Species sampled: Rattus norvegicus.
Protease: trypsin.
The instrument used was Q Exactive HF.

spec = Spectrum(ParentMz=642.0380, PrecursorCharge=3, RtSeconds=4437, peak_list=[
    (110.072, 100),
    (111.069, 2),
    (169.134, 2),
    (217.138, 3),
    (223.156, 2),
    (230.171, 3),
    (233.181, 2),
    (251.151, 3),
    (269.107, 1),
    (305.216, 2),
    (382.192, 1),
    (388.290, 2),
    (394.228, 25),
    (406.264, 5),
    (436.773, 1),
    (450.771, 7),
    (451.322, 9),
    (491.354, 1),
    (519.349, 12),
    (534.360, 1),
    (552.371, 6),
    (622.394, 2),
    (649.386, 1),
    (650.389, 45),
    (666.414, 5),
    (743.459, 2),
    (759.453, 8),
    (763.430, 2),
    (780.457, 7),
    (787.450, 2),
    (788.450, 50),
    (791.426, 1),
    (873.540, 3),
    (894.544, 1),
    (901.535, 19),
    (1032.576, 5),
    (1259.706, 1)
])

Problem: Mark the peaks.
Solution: 451.32 [y1 +K[TMTpro]], 552.37 [y2 +T], 666.41 [y3 +N], 780.46 [y4 +N], 406.26 [b1 +[TMTpro]-T], 519.35 [b2 +I], 650.39 [b3 +M], 787.45 [b4 +H], 394.23 [b4(2+)], 450.77 [b5(2+) +L], 534.36 [y2-H2O], 649.39 [y3-NH3], 763.43 [y4-NH3], 491.35 [a2], 622.39 [a3], 759.45 [a4], 223.16 [int HL-CO], 251.15 [int HL], 269.11 [int MH], 382.19 [int IMH], 110.07 [H immonium], 305.22 [intact tag]

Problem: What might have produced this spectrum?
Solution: [TMTpro]-TIMHLMINNTK[TMTpro] - 0.99

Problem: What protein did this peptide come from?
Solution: Dynamin-1 (Dnm1, P21575), residues 684 to 694; number of other genes with the same peptide: 1.